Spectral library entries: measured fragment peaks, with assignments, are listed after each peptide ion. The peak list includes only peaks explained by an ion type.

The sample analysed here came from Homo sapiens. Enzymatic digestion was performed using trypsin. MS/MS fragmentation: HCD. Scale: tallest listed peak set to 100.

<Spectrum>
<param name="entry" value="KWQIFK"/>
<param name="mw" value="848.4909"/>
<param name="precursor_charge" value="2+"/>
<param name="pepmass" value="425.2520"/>
<mass>120.081 129.102 130.087 147.113 159.092 276.171 294.182 298.155 315.145 389.219 407.265 416.740 428.229 443.241 517.315 518.301 528.329 535.326 539.299 556.324 686.367 703.385 721.403</mass>
<intensity>77 100 33 44 16 3 24 9 29 8 18 38 12 11 4 9 4 16 12 11 3 8 64</intensity>
<ann>"imm(F)" "y1-H2O" "y1-NH3" "y1" "imm(W)" "y2-H2O" "y2" "b2-NH3" "internal WQ" "internal QIF" "y3" "precursor-NH3^2" "internal WQI" "b3" "y4-H2O" "y4-NH3" "a4" "y4" "b4-NH3" "b4" "b5-NH3" "b5" "y5"</ann>
</Spectrum>
Certainty: firm

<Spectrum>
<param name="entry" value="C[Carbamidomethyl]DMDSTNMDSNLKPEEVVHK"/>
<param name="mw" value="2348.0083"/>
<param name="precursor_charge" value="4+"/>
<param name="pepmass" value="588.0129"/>
<mass>102.056 104.054 110.072 129.103 130.087 133.044 147.113 202.083 266.162 276.066 284.173 407.107 419.227 483.273 522.134 591.158 609.163 640.356 688.862 689.357 697.871 763.395 811.901 819.441 837.451</mass>
<intensity>20 59 64 100 34 21 67 23 21 44 37 31 13 14 37 20 12 69 13 17 77 36 13 28 99</intensity>
<ann>"imm(E)" "imm(M)" "imm(H)" "y1-H2O" "y1-NH3" "a1" "y1" "internal SN" "y2-H2O" "b2" "y2" "b3" "y7^2" "y8^2" "b4" "b5-H2O" "b5" "y11^2" "y12-H2O^2" "y12-NH3^2" "y12^2" "y13^2" "y14-NH3^2" "y7-H2O" "y7"</ann>
</Spectrum>
Certainty: firm

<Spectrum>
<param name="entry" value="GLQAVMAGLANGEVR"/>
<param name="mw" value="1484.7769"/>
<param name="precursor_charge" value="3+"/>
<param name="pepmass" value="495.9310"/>
<mass>143.117 158.092 171.112 175.118 186.088 200.103 203.085 242.148 257.160 260.104 274.187 281.160 282.143 299.171 301.114 370.207 460.251 469.275 557.268 574.292 600.314 628.304 645.328 710.366 728.372 758.416 815.431 886.473 1017.505</mass>
<intensity>75 5 36 46 6 6 4 7 6 8 76 3 13 40 4 18 47 5 32 100 4 22 86 6 19 8 36 22 5</intensity>
<ann>"a2" "y1-NH3" "b2" "y1" "internal AN" "internal QA" "internal MA" "internal LQ" "y2-NH3" "internal MAG" "y2" "b3-H2O" "b3-NH3" "b3" "internal NGE" "b4" "y4" "b5" "y5-NH3" "y5" "b6" "y6-NH3" "y6" "b8-H2O" "b8" "y7" "y8" "y9" "y10"</ann>
</Spectrum>
Certainty: firm

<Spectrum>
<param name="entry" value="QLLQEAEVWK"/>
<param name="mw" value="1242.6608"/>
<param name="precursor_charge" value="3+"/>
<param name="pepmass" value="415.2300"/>
<mass>101.072 102.056 129.103 130.087 147.113 159.092 201.088 214.155 224.141 225.124 242.151 258.109 333.194 337.225 338.208 355.236 432.264 465.284 466.274 483.297 543.294 561.305 594.330 595.311 612.345 632.339 761.383</mass>
<intensity>24 98 76 56 100 67 26 23 20 16 63 23 99 21 9 57 44 23 19 10 33 72 8 9 9 26 8</intensity>
<ann>"a1" "imm(E)" "y1-H2O" "y1-NH3" "y1" "imm(W)" "internal EA" "a2" "b2-H2O" "b2-NH3" "b2" "internal QE" "y2" "b3-H2O" "b3-NH3" "b3" "y3" "b4-H2O" "b4-NH3" "b4" "y4-H2O" "y4" "b5-H2O" "b5-NH3" "b5" "y5" "y6"</ann>
</Spectrum>
Certainty: firm